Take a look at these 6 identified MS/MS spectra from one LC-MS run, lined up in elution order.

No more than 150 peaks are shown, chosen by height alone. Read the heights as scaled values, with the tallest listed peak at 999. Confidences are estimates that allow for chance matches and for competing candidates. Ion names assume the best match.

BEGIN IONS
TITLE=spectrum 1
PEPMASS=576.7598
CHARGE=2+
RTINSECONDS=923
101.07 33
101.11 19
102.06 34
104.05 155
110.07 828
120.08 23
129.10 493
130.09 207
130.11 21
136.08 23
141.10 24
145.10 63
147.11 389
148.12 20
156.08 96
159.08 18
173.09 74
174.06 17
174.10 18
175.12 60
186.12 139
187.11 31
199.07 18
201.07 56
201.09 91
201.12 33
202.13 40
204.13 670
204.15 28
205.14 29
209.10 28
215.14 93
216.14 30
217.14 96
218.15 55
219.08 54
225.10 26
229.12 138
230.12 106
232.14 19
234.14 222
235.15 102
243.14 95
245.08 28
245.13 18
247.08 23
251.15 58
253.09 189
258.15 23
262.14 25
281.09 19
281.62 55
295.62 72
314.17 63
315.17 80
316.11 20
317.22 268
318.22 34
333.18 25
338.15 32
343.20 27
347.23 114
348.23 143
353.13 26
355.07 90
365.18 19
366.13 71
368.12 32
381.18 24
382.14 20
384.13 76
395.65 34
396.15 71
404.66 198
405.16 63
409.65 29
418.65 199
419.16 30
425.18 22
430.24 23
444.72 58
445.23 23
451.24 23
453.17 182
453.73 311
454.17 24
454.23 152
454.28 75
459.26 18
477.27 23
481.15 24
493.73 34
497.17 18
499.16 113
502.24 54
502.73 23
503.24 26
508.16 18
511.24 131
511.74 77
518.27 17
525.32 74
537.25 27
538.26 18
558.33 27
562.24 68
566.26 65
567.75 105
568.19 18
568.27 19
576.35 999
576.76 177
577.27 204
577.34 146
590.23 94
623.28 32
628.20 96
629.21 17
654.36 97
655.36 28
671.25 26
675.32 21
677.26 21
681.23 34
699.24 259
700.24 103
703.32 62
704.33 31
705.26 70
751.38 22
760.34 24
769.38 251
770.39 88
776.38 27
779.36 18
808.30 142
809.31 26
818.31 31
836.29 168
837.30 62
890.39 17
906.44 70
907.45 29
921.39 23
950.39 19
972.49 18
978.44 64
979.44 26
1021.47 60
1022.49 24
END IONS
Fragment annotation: 110.07 = imm. H; 204.13 = y(2); 129.10 = y(1)-H2O; 147.11 = y(1); 453.73 = y(8)++; 317.22 = y(3); 699.24 = b(6); 769.38 = y(7); 130.09 = y(1)-NH3; 418.65 = b(7)++; 253.09 = internal-DH; 453.17 = internal-HDEA; 576.76 = prec++; 836.29 = b(7); 104.05 = imm. M; 454.23 = y(8)++ M+1; 808.30 = a(7); 186.12 = y(2)-H2O; 511.24 = y(9)++; 499.16 = b(4); 567.75 = prec-H2O++; 700.24 = b(6) M+1; 654.36 = y(6); 628.20 = b(5); 201.09 = internal-EA; 770.39 = y(7) M+1; 511.74 = y(9)++ M+1; 384.13 = b(3); 454.28 = y(4); 525.32 = y(5); 173.09 = internal-EA-CO; 366.13 = b(3)-H2O; 906.44 = y(8); 837.30 = b(7) M+1; 1021.47 = y(9); 251.15 = internal-HL; 444.72 = y(8)-H2O++; 502.24 = y(9)-H2O++; 219.08 = a(2); 318.22 = y(3) M+1; 102.06 = imm. E; 681.23 = b(6)-H2O; 338.15 = internal-EAH; 368.12 = internal-DHD; 187.11 = y(2)-NH3; 419.16 = b(7)++ M+1; 907.45 = y(8) M+1; 205.14 = y(2) M+1; 409.65 = b(7)-H2O++; 245.08 = internal-DE; 655.36 = y(6) M+1; 209.10 = internal-AH; 503.24 = y(9)-H2O++ M+2; 671.25 = a(6); 225.10 = internal-DH-CO; 809.31 = a(7) M+1; 481.15 = b(4)-H2O; 454.17 = internal-HDEA M+1; 502.73 = y(9)-H2O++ M+1; 247.08 = b(2); 445.23 = y(8)-H2O++ M+1; 751.38 = y(7)-H2O; 130.11 = y(1)-H2O M+1; 316.11 = internal-DEA; 382.14 = internal-HDE; 148.12 = y(1) M+1; 101.11 = imm. K; 497.17 = internal-DHDE; 174.10 = internal-EA-CO M+1
Leading candidate: MDHDEAHLGK (99%)
Elemental formula: C47H73N15O17S; Residues whose order the peaks leave open: none

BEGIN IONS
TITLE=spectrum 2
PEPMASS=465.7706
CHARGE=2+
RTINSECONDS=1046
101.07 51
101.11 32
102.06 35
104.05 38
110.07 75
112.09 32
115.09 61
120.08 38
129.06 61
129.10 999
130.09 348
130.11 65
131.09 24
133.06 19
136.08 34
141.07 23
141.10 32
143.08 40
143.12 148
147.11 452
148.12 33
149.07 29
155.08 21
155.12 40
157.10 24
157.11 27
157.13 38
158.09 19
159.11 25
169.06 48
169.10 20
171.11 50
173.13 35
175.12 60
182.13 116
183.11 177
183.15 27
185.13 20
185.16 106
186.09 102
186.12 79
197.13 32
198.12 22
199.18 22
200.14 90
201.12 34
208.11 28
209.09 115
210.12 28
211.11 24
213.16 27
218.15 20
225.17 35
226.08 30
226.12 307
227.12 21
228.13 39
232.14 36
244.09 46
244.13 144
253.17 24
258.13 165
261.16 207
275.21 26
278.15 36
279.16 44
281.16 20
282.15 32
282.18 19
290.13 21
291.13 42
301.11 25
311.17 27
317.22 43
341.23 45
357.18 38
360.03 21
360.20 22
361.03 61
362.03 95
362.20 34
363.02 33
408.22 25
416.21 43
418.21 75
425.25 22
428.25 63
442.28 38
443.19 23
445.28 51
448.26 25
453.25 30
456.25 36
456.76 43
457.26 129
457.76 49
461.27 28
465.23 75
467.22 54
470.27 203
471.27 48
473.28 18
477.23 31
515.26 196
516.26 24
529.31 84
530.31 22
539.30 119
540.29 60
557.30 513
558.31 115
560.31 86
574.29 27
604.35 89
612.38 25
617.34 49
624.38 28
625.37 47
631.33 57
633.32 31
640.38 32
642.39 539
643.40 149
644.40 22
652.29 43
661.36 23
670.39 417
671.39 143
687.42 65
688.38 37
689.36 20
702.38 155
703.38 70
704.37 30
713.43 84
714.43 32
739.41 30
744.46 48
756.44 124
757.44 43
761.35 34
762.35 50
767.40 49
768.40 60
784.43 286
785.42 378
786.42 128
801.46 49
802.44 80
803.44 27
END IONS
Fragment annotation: 129.10 = y(1)-H2O; 642.39 = a(6); 557.30 = b(5); 147.11 = y(1); 670.39 = b(6); 130.09 = y(1)-NH3; 784.43 = b(7); 261.16 = y(2); 470.27 = b(4); 643.40 = a(6) M+1; 244.13 = y(2)-NH3; 671.39 = b(6) M+1; 457.26 = prec-NH3++; 756.44 = a(7); 539.30 = b(5)-H2O; 558.31 = b(5) M+1; 529.31 = a(5); 130.11 = y(1)-H2O M+1; 457.76 = prec-NH3++ M+1; 767.40 = b(7)-NH3; 471.27 = b(4) M+1; 341.23 = b(3); 279.16 = b(5)++; 757.44 = a(7) M+1; 442.28 = a(4); 102.06 = imm. E; 148.12 = y(1) M+1; 101.11 = imm. K; 112.09 = imm. R-NH3; 453.25 = b(4)-NH3; 461.27 = y(4); 253.17 = b(2)-NH3; 131.09 = y(1)-NH3 M+1; 661.36 = y(6); 530.31 = a(5) M+1; 644.40 = a(6) M+2
Leading candidate: RLAESLNK (98%)
Elemental formula: C39H71N13O13; Residues whose order the peaks leave open: R1-L2

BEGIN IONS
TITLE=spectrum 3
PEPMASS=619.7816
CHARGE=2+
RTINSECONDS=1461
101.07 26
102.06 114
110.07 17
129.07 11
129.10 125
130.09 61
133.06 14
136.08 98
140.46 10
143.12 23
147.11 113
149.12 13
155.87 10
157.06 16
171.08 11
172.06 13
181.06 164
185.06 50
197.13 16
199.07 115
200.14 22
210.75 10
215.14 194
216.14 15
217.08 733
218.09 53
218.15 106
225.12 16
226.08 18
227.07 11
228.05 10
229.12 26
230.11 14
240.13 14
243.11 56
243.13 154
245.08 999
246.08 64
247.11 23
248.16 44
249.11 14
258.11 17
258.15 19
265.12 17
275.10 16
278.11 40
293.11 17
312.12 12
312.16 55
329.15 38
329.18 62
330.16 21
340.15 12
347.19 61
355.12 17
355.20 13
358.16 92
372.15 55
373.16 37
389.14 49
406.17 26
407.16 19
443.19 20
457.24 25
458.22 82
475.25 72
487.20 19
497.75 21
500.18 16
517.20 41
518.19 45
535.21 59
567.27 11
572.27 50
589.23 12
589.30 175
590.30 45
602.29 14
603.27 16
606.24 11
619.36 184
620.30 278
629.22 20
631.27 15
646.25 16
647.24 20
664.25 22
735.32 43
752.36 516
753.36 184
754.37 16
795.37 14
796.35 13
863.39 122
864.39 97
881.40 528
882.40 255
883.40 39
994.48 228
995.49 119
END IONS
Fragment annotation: 245.08 = b(2); 217.08 = a(2); 881.40 = y(7); 752.36 = y(6); 882.40 = y(7) M+1; 994.48 = y(8); 215.14 = internal-EI-CO; 753.36 = y(6) M+1; 589.30 = y(5); 243.13 = internal-EI; 129.10 = y(1)-H2O; 863.39 = y(7)-H2O; 995.49 = y(8) M+1; 102.06 = imm. E; 147.11 = y(1); 218.15 = y(2); 136.08 = imm. Y; 864.39 = y(7)-H2O M+1; 358.16 = b(3); 458.22 = y(4)-NH3; 475.25 = y(4); 246.08 = b(2) M+1; 329.18 = y(3)-H2O; 347.19 = y(3); 130.09 = y(1)-NH3; 535.21 = internal-EYNQ; 243.11 = internal-NQ; 372.15 = internal-NQE; 218.09 = a(2) M+1; 572.27 = y(5)-NH3; 389.14 = internal-EYN-H2O; 590.30 = y(5) M+1; 735.32 = y(6)-NH3; 278.11 = internal-YN; 883.40 = y(7) M+2; 329.15 = internal-QEA; 406.17 = internal-YNQ; 101.07 = imm. Q; 457.24 = y(4)-H2O; 200.14 = y(2)-H2O; 330.16 = a(3); 497.75 = y(8)++; 407.16 = internal-EYN; 487.20 = b(4); 258.11 = internal-QE; 293.11 = internal-EY; 265.12 = internal-EY-CO; 754.37 = y(6) M+2; 275.10 = internal-EY-H2O; 225.12 = internal-EI-H2O; 216.14 = internal-EI-CO M+1; 230.11 = internal-QE-CO; 340.15 = b(3)-H2O; 227.07 = b(2)-H2O
Leading candidate: DEIEYNQEAK (99%)
Elemental formula: C52H79N13O22; Residues whose order the peaks leave open: D1-E2

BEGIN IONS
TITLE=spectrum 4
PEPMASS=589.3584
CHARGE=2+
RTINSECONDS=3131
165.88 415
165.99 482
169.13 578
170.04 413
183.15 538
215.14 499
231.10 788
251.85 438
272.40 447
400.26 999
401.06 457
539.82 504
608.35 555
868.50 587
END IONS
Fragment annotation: 400.26 = y(4); 868.50 = y(8); 169.13 = a(2); 608.35 = y(6); 539.82 = y(10)++
Leading candidate: VPLFIHAPGVK (90%)
Elemental formula: C58H92N14O12; Residues whose order the peaks leave open: P2-L3, F4-I5, H6-A7, P8-K11

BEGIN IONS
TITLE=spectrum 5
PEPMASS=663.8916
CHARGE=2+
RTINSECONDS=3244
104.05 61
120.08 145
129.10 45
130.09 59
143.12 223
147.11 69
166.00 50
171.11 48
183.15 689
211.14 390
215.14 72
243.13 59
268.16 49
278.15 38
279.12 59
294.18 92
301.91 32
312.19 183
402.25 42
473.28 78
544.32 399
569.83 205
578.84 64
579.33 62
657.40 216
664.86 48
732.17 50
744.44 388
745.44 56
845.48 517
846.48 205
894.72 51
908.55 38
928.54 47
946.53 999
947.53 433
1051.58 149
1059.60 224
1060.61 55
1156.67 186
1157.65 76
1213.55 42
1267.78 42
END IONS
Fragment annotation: 946.53 = y(9); 183.15 = internal-IP-CO; 845.48 = y(8); 947.53 = y(9) M+1; 544.32 = y(5); 211.14 = internal-IP; 744.44 = y(7); 1059.60 = y(10); 143.12 = a(2); 657.40 = y(6); 569.83 = y(11)-H2O++; 846.48 = y(8) M+1; 1156.67 = y(11); 312.19 = internal-PLT; 294.18 = internal-PLT-H2O; 473.28 = y(4); 215.14 = internal-LT; 578.84 = y(11)++; 579.33 = y(11)++ M+1; 745.44 = y(7) M+1; 1060.61 = y(10) M+1; 268.16 = b(3); 171.11 = b(2); 928.54 = y(9)-H2O; 402.25 = y(3)
Leading candidate: GIPLTTSIAALNR (99%)
Elemental formula: C58H103N17O18; Residues whose order the peaks leave open: G1-I2, L11-R13

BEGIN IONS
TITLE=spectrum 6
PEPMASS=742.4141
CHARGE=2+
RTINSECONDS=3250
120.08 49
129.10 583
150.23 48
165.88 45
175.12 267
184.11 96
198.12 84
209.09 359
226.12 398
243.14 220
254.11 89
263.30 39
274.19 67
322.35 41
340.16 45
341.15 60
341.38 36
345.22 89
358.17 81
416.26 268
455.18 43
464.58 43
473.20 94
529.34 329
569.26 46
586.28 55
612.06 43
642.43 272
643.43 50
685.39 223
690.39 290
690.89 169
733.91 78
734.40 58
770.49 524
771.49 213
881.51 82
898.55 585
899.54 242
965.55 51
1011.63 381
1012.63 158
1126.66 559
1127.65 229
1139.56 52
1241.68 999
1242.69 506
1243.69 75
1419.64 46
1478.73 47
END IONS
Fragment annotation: 1241.68 = y(11); 898.55 = y(8); 1126.66 = y(10); 770.49 = y(7); 1242.69 = y(11) M+1; 226.12 = b(2)-NH3; 1011.63 = y(9); 529.34 = y(5); 642.43 = y(6); 416.26 = y(4); 175.12 = y(1); 685.39 = y(12)++; 243.14 = b(2); 771.49 = y(7) M+1; 1012.63 = y(9) M+1; 473.20 = b(4); 345.22 = y(3); 881.51 = y(8)-NH3; 358.17 = b(3); 733.91 = prec-NH3++; 1243.69 = y(11) M+2; 274.19 = y(2); 341.15 = b(3)-NH3; 586.28 = b(5); 643.43 = y(6) M+1; 569.26 = b(5)-NH3; 340.16 = b(3)-H2O
Leading candidate: NKDDLQQIIAAVR (99%)
Elemental formula: C63H110N20O21; Residues whose order the peaks leave open: none

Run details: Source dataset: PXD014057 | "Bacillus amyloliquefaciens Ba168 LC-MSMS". The sample derives from Bacillus amyloliquefaciens. Sample details: strain: Ba168 (CGMCC 6462); material: culture supernatant proteins; medium: inorganic nitrogen medium (glucose, ammonium sulfate); time: 72 h; extract: ammonium sulfate precipitate, tryptic digest. Proteolytic enzyme: trypsin. The experiment used Q Exactive as its mass spectrometer.